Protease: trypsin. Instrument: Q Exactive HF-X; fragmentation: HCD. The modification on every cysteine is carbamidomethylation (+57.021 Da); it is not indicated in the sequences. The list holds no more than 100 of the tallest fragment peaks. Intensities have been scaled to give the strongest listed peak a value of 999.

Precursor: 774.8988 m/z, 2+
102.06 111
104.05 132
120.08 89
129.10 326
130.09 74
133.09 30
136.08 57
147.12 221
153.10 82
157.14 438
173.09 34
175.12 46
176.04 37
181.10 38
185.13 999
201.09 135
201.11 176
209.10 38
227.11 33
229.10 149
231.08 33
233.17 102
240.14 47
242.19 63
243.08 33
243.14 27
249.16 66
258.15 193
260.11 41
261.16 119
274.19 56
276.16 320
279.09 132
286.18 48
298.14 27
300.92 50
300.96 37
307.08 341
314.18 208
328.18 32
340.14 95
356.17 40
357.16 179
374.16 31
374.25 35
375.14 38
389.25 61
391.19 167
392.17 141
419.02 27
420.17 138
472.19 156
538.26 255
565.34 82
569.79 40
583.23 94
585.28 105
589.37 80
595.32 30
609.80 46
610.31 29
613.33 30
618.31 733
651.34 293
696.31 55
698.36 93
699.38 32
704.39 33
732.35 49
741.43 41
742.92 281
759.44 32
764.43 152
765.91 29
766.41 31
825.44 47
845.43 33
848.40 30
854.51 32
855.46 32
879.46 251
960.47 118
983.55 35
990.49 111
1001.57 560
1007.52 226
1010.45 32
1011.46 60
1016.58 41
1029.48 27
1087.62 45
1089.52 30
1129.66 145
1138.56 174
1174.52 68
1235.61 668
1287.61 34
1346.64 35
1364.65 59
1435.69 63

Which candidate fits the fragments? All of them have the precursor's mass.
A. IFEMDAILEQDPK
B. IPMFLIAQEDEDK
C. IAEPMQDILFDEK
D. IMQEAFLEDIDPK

IAEPMQDILFDEK, choice C. How many b and y ions match? 3 for A, 4 for B, 15 for C and 2 for D.

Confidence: firm, 99%
Peak assignments:
102.06 immonium E
104.05 immonium M
120.08 immonium F
129.10 y1-18
130.09 y1-17
147.12 y1
157.14 a2
173.09 AE-28 internal
185.13 b2
201.09 AE internal
201.11 PM-28 internal
209.10 EP-18 internal
227.11 EP internal
229.10 PM internal
233.17 LF-28 internal
258.15 y2-18
260.11 MQ internal
261.16 LF internal
276.16 y2
286.18 a3
298.14 AEP internal
314.18 b3
357.16 PMQ internal
374.16 y3-17
374.25 ILF internal
375.14 MQD internal
391.19 y3
472.19 PMQD internal
538.26 y4
569.79 y9^2
585.28 PMQDI internal
609.80 y10-17^2
618.31 y10^2
651.34 y5
698.36 PMQDIL internal
764.43 y6
879.46 y7
990.49 y8-17
1007.52 y8
1138.56 y9
1235.61 y10
1346.64 y11-18
1435.69 y12